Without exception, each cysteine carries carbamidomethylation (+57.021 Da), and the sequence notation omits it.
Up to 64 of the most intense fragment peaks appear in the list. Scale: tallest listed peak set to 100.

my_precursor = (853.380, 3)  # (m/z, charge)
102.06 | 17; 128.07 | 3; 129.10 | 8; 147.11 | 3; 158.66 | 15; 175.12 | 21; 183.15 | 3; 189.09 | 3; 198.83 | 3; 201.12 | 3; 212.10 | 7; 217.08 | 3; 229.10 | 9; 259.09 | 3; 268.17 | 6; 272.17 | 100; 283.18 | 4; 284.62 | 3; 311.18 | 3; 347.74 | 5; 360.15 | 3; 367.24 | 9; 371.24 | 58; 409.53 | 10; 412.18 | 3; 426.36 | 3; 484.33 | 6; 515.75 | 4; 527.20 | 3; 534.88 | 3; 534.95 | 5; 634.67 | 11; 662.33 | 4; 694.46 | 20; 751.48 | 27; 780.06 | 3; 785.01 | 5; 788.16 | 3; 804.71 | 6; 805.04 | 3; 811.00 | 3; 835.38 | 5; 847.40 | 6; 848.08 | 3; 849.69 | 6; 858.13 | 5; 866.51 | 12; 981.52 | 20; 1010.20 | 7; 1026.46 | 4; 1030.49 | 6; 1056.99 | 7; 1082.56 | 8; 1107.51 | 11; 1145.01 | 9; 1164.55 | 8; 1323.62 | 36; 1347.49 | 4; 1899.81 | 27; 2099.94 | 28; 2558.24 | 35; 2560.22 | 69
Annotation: y1 at 175.12, y2 at 272.17, y3 at 371.24, y4 at 484.33, y6 at 694.46, y6^2 at 347.74, y7 at 751.48, y8 at 866.51, y9 at 981.52, y10 at 1082.56, b2 at 189.09, b12 at 1347.49, y12-17 at 1323.62, y12-17^2 at 662.33, int. PN at 212.10, int. TD at 217.08, int. EE at 259.09, int. GPL at 268.17, int. PNAE at 412.18, imm E at 102.06
Sequence: STPNAEDNEMEEETDDGPLLVPR
Probability correct: 0.99
Backbone bonds with an ion: 11 of 22; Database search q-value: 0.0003; Observed mass: 2557.118 Da

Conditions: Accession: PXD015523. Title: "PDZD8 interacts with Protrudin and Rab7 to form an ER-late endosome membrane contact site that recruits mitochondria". Sample origin: Homo sapiens. The sample: strain: HCT116; material: cells; treatment: DSP crosslinking; extract: immunoprecipitation, on-bead tryptic digest. The peptides result from digestion with trypsin. What were the spectra measured on? Q Exactive Plus. Fragments with a clear isotope pattern were recalculated as singly charged ions.